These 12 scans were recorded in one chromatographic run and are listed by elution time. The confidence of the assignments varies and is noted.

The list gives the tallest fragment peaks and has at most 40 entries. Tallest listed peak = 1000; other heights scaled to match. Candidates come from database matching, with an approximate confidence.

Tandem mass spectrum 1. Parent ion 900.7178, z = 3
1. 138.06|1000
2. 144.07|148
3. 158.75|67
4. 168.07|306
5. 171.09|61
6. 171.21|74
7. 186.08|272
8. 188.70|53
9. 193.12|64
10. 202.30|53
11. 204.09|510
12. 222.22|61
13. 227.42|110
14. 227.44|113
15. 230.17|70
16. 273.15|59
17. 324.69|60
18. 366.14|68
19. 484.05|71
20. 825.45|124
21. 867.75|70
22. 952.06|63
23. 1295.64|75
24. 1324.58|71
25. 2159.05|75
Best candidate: no reliable match
Measured neutral mass: 2699.132 Da

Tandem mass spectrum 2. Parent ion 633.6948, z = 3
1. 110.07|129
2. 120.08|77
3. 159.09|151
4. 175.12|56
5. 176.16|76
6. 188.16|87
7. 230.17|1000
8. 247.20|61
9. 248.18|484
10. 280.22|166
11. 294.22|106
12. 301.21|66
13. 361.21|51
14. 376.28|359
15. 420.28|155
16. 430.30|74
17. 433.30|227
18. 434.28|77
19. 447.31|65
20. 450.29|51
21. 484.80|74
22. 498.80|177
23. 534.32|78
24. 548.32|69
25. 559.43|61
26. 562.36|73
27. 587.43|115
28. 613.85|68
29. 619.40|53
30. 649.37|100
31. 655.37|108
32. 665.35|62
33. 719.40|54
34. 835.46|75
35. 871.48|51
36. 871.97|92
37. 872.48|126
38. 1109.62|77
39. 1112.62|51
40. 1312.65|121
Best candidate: unassigned
Measured neutral mass: 1898.063 Da

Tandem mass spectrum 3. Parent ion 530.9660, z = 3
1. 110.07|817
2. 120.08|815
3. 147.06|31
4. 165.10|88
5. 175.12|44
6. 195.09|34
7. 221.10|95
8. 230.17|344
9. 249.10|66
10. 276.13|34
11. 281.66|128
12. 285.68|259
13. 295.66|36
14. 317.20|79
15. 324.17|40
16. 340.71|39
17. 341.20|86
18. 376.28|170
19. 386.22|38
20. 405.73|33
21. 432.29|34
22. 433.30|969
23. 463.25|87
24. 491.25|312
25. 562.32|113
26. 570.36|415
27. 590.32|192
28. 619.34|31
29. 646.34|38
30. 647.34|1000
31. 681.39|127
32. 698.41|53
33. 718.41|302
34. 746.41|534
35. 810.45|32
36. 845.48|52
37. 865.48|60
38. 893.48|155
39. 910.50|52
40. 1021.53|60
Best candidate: none found
Measured neutral mass: 1589.876 Da

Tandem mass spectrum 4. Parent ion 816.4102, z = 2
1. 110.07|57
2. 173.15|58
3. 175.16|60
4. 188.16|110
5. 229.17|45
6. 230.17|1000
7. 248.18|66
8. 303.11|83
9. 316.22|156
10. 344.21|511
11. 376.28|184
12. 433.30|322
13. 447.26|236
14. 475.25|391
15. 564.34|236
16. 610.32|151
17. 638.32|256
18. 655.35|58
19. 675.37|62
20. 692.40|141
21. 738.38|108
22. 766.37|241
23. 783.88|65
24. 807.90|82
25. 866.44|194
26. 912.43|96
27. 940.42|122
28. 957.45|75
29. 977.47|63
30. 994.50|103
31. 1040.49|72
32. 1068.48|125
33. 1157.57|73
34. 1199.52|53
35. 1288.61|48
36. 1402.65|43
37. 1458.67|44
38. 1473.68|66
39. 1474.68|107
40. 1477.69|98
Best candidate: [+229.1629]-NMYQC[+71.0371]QMGK[+229.1629] [0.90]
Measured neutral mass: 1630.806 Da
Fragment assignments: 230.17 [cleaved tag], 303.11 [internal QC[+71.0371]], 316.22 [a1], 344.21 [b1], 376.28 [y1], 433.30 [y2], 447.26 [a2], 475.25 [b2], 564.34 [y3], 610.32 [a3], 638.32 [b3], 675.37 [y4-NH3], 692.40 [y4], 738.38 [a4], 766.37 [b4], 807.90 [precursor-NH3²⁺], 866.44 [y5], 940.42 [b5], 977.47 [y6-NH3], 994.50 [y6], 1040.49 [a6], 1068.48 [b6], 1157.57 [y7], 1199.52 [b7], 1288.61 [y8]

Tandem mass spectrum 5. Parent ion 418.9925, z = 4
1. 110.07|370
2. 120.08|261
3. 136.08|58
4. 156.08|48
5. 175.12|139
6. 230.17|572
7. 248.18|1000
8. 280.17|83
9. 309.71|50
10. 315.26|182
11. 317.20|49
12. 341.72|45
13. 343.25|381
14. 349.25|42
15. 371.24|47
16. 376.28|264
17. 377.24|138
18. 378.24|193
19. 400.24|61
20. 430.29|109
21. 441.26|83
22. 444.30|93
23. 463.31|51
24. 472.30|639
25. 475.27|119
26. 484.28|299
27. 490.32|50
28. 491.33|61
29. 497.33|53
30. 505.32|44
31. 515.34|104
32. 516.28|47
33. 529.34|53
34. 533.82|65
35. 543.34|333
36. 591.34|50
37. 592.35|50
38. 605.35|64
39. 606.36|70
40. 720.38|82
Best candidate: unknown
Measured neutral mass: 1671.941 Da

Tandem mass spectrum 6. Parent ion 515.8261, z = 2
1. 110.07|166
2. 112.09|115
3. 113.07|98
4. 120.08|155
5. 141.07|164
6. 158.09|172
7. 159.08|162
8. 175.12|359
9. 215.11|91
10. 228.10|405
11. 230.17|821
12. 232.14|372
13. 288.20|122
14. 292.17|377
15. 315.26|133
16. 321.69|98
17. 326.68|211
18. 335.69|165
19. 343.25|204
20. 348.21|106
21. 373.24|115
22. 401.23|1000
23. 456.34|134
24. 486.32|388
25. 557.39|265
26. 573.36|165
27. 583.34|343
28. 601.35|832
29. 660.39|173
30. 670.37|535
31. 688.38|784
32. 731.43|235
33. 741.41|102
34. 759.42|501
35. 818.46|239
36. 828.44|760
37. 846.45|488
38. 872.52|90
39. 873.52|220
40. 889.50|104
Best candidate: (+229.16)-LLTLEGR [0.75]
Measured neutral mass: 1029.638 Da
Fragment assignments: 112.09 [immonium R-NH3], 158.09 [y1-NH3], 175.12 [y1], 215.11 [y2-NH3], 230.17 [cleaved tag], 232.14 [y2], 315.26 [a1], 343.25 [b1], 456.34 [b2], 557.39 [b3]

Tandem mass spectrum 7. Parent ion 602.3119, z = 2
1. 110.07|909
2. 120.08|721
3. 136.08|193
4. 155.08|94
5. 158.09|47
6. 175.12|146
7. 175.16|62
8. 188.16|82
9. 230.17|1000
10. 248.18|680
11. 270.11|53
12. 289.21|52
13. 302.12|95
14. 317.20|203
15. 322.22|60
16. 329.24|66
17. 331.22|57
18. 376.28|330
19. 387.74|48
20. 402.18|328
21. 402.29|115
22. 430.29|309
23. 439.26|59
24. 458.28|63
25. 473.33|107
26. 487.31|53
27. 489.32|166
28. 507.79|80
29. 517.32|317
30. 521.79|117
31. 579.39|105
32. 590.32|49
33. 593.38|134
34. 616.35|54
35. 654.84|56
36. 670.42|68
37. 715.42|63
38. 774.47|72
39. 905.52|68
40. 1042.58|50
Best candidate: no reliable match
Measured neutral mass: 1202.609 Da

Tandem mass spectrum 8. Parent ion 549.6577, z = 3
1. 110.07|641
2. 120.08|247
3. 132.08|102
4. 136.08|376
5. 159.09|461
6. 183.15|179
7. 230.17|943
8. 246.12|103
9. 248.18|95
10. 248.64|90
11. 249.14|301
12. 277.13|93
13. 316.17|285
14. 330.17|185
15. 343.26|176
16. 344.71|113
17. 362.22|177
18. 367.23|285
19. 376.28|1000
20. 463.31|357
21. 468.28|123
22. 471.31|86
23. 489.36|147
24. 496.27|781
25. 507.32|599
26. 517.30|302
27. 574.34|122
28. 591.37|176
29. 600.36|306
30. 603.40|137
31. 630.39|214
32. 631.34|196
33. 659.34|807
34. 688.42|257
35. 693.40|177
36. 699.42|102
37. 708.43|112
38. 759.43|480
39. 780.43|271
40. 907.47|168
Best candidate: [+229.1629]-LC[+71.0371]IEVTPQSK[+229.1629] [0.90]
Measured neutral mass: 1645.951 Da
Fragment assignments: 230.17 [cleaved tag], 343.26 [b1], 344.71 [y4²⁺], 376.28 [y1], 463.31 [y2], 517.30 [b2], 574.34 [y3-NH3], 591.37 [y3], 630.39 [b3], 688.42 [y4], 759.43 [b4]

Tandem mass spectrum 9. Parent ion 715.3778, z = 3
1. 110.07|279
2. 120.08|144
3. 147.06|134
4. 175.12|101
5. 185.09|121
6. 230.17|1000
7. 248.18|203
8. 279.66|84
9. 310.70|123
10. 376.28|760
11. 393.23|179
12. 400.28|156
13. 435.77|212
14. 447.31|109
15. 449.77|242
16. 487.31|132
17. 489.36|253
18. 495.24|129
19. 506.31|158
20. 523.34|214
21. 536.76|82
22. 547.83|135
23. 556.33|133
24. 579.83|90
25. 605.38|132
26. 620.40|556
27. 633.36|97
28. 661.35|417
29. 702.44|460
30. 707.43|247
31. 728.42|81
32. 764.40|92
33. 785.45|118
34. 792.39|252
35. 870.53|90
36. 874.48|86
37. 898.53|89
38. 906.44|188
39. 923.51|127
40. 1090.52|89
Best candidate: [+229.1629]-GISC[+71.0371]MNTTLSESPFK[+229.1629] [0.90]
Measured neutral mass: 2143.112 Da
Fragment assignments: 120.08 [immonium F], 185.09 [internal SP], 230.17 [cleaved tag], 310.70 [y3²⁺], 376.28 [y1], 400.28 [b2], 487.31 [b3], 523.34 [y2], 620.40 [y3], 633.36 [a4], 661.35 [b4], 707.43 [y4], 764.40 [a5], 792.39 [b5], 906.44 [b6], 923.51 [y6], 1090.52 [b8-H2O]

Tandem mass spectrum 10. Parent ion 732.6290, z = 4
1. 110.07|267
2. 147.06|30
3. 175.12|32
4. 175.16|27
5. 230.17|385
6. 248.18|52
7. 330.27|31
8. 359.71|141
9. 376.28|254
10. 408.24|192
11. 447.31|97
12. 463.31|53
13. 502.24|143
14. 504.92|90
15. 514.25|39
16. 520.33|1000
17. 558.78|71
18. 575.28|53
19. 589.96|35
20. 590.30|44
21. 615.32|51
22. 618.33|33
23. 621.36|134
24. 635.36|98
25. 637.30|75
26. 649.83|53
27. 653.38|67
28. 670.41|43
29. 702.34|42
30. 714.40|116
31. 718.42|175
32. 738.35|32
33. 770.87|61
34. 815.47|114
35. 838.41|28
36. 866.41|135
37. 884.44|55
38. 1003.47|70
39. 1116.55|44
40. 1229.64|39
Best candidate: [+229.1629]-YEDTQHILC[+71.0371]HLNITMPPC[+71.0371]AK[+229.1629] [0.90]
Measured neutral mass: 2926.487 Da
Fragment assignments: 110.07 [immonium H], 230.17 [cleaved tag], 359.71 [y4²⁺], 376.28 [y1], 408.24 [y5²⁺], 447.31 [y2], 502.24 [b6²⁺], 514.25 [b10³⁺], 558.78 [b7²⁺], 589.96 [b12³⁺], 590.30 [b12³⁺ M+1], 615.32 [b8²⁺], 621.36 [y3], 637.30 [b3], 702.34 [b9²⁺], 718.42 [y4], 738.35 [b4], 770.87 [b10²⁺], 815.47 [y5], 838.41 [a5], 866.41 [b5], 884.44 [b12²⁺], 1003.47 [b6], 1116.55 [b7], 1229.64 [b8]

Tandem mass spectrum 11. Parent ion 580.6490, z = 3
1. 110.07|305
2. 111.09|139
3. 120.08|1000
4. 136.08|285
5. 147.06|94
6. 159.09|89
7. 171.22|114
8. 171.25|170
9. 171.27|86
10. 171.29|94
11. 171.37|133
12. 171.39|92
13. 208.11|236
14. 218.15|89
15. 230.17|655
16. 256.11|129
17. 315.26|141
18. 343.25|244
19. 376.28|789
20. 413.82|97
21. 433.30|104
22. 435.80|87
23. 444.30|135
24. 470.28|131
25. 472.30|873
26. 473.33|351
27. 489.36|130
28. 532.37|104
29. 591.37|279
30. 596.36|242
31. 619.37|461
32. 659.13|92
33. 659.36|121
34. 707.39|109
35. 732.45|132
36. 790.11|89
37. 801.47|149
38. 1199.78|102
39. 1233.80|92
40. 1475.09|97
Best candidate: unidentified
Measured neutral mass: 1738.925 Da

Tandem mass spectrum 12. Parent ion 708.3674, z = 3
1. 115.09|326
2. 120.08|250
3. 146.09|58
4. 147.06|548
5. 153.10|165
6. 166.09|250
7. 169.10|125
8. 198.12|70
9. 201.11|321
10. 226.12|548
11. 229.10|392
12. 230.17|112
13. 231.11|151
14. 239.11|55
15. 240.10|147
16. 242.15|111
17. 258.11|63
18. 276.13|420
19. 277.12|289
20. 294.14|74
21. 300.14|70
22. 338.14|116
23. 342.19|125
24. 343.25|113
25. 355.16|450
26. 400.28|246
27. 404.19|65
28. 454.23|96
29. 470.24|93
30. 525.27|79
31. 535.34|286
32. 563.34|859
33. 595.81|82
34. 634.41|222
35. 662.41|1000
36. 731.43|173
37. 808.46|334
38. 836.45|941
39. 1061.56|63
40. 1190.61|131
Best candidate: none found
Measured neutral mass: 2122.080 Da

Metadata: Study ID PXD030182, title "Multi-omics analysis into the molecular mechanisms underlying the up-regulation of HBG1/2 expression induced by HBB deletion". The sample under study is from Homo sapiens. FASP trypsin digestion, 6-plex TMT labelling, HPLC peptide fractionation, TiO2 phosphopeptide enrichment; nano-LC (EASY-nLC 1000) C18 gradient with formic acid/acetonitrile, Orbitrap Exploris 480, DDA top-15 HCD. Recorded for this sample: strain: HUDEP2; material: cells; mixed conditions: wild type and HBB knockout. Peptides were produced with trypsin as the protease. Fragmentation technique: HCD.